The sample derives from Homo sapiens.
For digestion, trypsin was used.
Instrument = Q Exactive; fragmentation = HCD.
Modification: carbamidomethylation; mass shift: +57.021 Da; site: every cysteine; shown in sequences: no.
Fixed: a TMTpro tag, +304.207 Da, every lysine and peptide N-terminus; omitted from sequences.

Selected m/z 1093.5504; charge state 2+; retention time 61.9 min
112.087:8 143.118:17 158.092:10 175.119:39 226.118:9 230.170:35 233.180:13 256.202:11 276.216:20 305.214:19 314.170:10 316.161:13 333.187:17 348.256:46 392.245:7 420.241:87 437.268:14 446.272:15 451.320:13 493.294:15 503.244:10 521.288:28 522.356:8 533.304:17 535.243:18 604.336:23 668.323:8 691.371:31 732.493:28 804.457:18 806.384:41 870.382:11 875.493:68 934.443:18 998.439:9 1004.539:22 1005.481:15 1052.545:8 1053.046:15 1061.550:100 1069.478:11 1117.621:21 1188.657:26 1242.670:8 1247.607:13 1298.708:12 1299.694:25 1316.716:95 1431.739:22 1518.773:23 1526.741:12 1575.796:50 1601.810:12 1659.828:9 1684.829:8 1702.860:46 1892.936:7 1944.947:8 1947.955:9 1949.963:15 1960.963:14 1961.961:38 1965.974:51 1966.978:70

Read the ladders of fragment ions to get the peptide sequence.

The neutral mass is 2185.086 Da for the 2+ precursor at m/z 1093.5504.

y series, read from the C-terminus, beginning at water plus a proton (19.018):
y1 175.119: +156.101 = R
y3 333.187: +158.068 = a gap consistent with A + S, or G + T
y4 446.272: +113.085 = L/I
y5 533.304: +87.032 = S
y6 604.336: +71.032 = A
y7 691.371: +87.035 = S
y8 804.457: +113.086 = L/I
y9 875.493: +71.036 = A
y10 1004.539: +129.046 = E
y11 1117.621: +113.082 = L/I
y12 1188.657: +71.036 = A
y13 1316.716: +128.059 = Q
y14 1431.739: +115.023 = D
y15 1518.773: +87.034 = S
Between the last y ion and the whole peptide (MH+): 667.32 = a stretch that the mass alone does not identify

Reading from the N-terminal end, the b series starts at a proton (1.007):
b1 420.241: +419.234 = D with the terminal +304.21
b2 521.288: +101.047 = T
b3 668.323: +147.035 = M(+15.99)
b5 870.382: +202.059 = a gap consistent with A + M, or D + S
b6 998.439: +128.057 = Q
b7 1069.478: +71.039 = A

Partial sequence: DTM[+15.9949]SDQALEALSASL{158.068}R. Mass does not tell L from I, so L stands for either.

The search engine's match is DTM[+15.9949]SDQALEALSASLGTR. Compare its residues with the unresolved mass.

The gap of 158.068 is GT, calculated 158.069.
Total: 2185.086 Da calculated, 2185.086 Da from the precursor.

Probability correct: 99%
Annotation:
immonium R-17 112.09
y1-17 158.09
y1 175.12
whole tag 305.21
internal ALE 314.17
y3-17 316.16
y3 333.19
a1 392.25
b1 420.24
y4 446.27
a2 493.29
b2 521.29
y5 533.30
y6 604.34
b3 668.32
y7 691.37
y8 804.46
b5-64 806.38
b5 870.38
y9 875.49
b6-64 934.44
b6 998.44
y10 1004.54
b7-64 1005.48
prec-64^2 1061.55
b7 1069.48
y11 1117.62
y12 1188.66
b9-64 1247.61
y13-18 1298.71
y13-17 1299.69
y13 1316.72
y14 1431.74
y15 1518.77
y16-64 1601.81
y17-64 1702.86
b16-18 1892.94